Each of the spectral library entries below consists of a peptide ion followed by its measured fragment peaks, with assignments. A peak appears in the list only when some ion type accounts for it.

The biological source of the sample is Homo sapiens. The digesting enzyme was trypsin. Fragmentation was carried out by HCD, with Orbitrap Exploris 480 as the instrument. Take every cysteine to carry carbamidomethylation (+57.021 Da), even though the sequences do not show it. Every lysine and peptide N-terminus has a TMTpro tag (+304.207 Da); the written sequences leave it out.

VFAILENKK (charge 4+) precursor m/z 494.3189
<peaks>
[120.080, 13%] <imm F>
[199.180, 3%] <int IL-28>
[215.139, 6%] <int LE-28>
[227.175, 3%] <int IL>
[243.133, 5%] <int LE>
[305.214, 23%] <cleaved tag>
[376.287, 9%] <a1>
[404.282, 31%] <b1>
[442.314, 10%] <y2^2>
[451.319, 27%] <y1>
[499.336, 31%] <y3^2>
[547.351, 5%] <int NK>
[551.350, 51%] <b2>
[554.850, 4%] <y4-18^2>
[555.345, 5%] <y4-17^2>
[563.856, 37%] <y4^2>
[594.392, 5%] <a3>
[611.886, 3%] <y5-17^2>
[620.398, 21%] <y5^2>
[622.387, 100%] <b3>
[658.383, 2%] <int ENK-18>
[676.394, 3%] <int ENK>
[707.476, 7%] <a4>
[735.471, 52%] <b4>
[848.556, 4%] <b5>
</peaks>
Assignment confidence: 99%